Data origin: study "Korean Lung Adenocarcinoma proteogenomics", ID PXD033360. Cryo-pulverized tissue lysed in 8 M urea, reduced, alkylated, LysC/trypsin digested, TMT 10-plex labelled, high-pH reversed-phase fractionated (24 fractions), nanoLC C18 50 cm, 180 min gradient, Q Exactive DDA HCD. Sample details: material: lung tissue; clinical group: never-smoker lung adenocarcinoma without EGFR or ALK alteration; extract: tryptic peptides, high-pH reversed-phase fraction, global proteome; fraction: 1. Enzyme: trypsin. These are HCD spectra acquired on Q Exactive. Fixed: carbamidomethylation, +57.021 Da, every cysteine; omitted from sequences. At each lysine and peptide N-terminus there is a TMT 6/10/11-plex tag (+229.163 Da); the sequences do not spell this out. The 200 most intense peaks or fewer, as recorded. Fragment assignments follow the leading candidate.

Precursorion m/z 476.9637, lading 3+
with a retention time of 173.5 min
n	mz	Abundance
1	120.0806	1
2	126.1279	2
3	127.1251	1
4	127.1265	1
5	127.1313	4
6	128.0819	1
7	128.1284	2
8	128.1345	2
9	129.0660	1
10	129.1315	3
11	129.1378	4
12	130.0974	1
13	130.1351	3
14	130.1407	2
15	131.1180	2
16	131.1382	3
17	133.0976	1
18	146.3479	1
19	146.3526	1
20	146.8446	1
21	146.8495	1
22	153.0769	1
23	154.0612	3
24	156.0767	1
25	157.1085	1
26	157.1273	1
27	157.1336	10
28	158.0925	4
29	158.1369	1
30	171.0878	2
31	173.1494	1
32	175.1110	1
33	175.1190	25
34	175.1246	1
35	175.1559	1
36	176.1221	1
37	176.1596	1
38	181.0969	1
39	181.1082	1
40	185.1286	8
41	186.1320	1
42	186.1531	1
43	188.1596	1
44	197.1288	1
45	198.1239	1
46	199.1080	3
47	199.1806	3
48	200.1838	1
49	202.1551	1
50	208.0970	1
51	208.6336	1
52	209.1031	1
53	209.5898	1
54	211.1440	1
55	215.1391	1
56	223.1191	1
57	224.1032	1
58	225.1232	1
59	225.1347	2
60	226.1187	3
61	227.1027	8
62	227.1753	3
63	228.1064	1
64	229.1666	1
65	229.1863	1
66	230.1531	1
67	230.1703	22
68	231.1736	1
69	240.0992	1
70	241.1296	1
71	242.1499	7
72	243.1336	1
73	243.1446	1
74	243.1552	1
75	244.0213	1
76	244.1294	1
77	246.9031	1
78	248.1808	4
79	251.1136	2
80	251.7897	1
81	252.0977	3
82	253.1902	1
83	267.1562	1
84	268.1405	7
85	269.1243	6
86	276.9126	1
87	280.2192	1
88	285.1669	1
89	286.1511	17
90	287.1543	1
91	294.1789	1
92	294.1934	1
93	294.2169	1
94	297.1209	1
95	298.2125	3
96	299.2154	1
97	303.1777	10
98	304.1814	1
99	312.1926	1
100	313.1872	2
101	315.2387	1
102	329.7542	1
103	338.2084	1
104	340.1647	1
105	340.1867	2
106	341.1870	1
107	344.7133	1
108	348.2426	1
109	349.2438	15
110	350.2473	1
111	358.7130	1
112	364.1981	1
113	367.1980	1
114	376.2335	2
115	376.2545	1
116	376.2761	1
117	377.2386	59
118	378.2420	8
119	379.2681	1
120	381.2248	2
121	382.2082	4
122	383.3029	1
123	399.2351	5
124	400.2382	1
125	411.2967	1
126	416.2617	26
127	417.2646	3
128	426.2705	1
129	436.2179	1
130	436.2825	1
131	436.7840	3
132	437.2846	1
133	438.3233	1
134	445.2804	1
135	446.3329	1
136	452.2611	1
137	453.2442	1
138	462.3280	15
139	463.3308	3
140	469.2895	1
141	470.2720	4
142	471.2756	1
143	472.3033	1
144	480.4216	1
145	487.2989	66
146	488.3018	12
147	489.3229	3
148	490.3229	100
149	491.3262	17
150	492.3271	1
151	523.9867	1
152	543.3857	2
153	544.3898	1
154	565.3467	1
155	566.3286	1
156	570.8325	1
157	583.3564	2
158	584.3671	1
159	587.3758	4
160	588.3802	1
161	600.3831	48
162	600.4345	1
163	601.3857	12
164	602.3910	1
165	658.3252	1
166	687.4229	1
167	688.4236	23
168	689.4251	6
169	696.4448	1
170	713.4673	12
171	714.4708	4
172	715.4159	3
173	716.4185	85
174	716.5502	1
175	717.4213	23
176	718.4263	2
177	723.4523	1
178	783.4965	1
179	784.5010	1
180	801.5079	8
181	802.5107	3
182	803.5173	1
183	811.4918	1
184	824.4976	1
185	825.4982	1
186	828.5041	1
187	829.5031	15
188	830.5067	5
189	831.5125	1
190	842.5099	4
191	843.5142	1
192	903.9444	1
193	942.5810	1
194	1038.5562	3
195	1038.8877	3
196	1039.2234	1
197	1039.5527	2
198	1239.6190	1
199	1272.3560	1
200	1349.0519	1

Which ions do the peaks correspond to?
175.1190	y1 +R
303.1777	y2 +Q
416.2617	y3 +L
208.6336	y3^2+
487.2989	y4 +A
600.3831	y5 +L
713.4673	y6 +I
842.5099	y7 +E
377.2386	b1 +F
490.3229	b2 +L
587.3758	b3 +P
716.4185	b4 +E
829.5031	b5 +I
942.5810	b6 +L
157.1085	y1-18
158.0925	y1-17
285.1669	y2-18
286.1511	y2-17
399.2351	y3-17
469.2895	y4-18
470.2720	y4-17
583.3564	y5-17
696.4448	y6-17
824.4976	y7-18
811.4918	b5-18
349.2438	a1
462.3280	a2
688.4236	a4
801.5079	a5
157.1336	internal LA-28
185.1286	internal LA
199.1080	internal PE-28
199.1806	internal IL-28
211.1440	internal LP
215.1391	internal EI-28
225.1232	internal EI-18
227.1027	internal PE
227.1753	internal IL
242.1499	internal LQ
243.1336	internal EI
298.2125	internal ILA
313.1872	internal ALQ
340.1867	internal LPE
411.2967	internal ILAL
426.2705	internal LALQ
120.0806	immonium F
230.1703	whole tag
126.1279	reporter
127.1251	reporter
127.1265	reporter
127.1313	reporter
128.1284	reporter
128.1345	reporter
129.1315	reporter
129.1378	reporter
130.1351	reporter
130.1407	reporter
131.1382	reporter
158.1369	internal LA-28 M+1
176.1221	y1 M+1
186.1320	internal LA M+1
200.1838	internal IL-28 M+1
228.1064	internal PE M+1
231.1736	whole tag M+1
243.1552	internal LQ M+1
287.1543	y2-17 M+1
299.2154	internal ILA M+1
304.1814	y2 M+1
350.2473	a1 M+1
378.2420	b1 M+1
400.2382	y3-17 M+1
417.2646	y3 M+1
463.3308	a2 M+1
471.2756	y4-17 M+1
488.3018	y4 M+1
491.3262	b2 M+1
492.3271	b2 M+2
588.3802	b3 M+1
601.3857	y5 M+1
602.3910	y5 M+2
689.4251	a4 M+1
714.4708	y6 M+1
717.4213	b4 M+1
718.4263	b4 M+2
802.5107	a5 M+1
803.5173	a5 M+2
825.4982	y7-18 M+1
830.5067	b5 M+1
831.5125	b5 M+2
843.5142	y7 M+1

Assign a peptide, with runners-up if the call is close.
FLPEILALQR [very strong]

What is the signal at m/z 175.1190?
m/z 175.1190 represents y1, namely the last residue (R), charge 1+.

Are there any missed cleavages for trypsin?
Zero missed sites.

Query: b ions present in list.
b1, b2, b3, b4, b5 and b6.